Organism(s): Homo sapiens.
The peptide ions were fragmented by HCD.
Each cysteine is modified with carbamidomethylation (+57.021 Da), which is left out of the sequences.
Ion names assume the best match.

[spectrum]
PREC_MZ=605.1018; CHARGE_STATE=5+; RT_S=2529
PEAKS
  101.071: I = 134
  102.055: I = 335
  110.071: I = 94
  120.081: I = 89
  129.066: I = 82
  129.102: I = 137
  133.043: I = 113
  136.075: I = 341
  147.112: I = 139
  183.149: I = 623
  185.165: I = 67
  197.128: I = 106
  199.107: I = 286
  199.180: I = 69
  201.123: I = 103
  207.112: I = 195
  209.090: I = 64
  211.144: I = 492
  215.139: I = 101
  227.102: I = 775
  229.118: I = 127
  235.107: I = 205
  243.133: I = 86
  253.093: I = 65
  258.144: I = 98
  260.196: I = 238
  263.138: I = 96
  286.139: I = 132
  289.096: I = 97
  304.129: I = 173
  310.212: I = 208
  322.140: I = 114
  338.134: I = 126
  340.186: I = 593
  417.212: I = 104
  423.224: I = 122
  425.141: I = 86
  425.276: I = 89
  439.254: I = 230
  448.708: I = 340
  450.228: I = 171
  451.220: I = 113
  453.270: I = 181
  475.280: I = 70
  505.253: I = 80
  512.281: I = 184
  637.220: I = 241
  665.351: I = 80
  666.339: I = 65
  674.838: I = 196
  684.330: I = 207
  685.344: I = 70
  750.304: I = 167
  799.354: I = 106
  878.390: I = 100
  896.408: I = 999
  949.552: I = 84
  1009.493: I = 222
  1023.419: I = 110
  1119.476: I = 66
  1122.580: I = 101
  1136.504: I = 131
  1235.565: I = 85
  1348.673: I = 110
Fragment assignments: y1 +K 147.11; y2 +L 260.20; y4 +HD 512.28; y6 +GD 684.33; y7 +D 799.35; y8 +P 896.41; y8++ 448.71; y9 +L 1009.49; y9++ 505.25; y10 +I 1122.58; y12 +PE 1348.67; y12++ 674.84; y12+++ 450.23; b2 +YA 235.11; b3 +S 322.14; b9 1023.42; b10 +I 1136.50; b11 +V 1235.57; y1-H2O 129.10; y8-H2O 878.39; b3-H2O 304.13; b4-H2O 417.21; b10-NH3 1119.48; a2 207.11; internal-PI-CO 183.15; internal-VP 197.13; internal-EP-CO 199.11; internal-SI 201.12; internal-EP-H2O 209.09; internal-PI 211.14; internal-EI-CO 215.14; internal-EP 227.10; internal-VE 229.12; internal-EI 243.13; internal-DH 253.09; internal-N(+0.98)GI 286.14; internal-CQ 289.10; internal-IVP 310.21; internal-PEI 340.19; internal-DGDH 425.14; internal-PIVE 439.25; internal-PEIL 453.27; internal-PDGDHD 637.22; internal-PIVEPE 665.35; Q immonium 101.07; E immonium 102.06; H immonium 110.07; C(cam) immonium 133.04; Y immonium 136.08
Top candidate: YASICQQN(+0.98)GIVPIVEPEILPDGDHDLK
How sure: 75%
Runners-up: YASICQQ(+0.98)NGIVPIVEPEILPDGDHDLK, probability 10%; YASICQ(+0.98)QNGIVPIVEPEILPDGDHDLK, probability 10%
The site of the modification is ambiguous.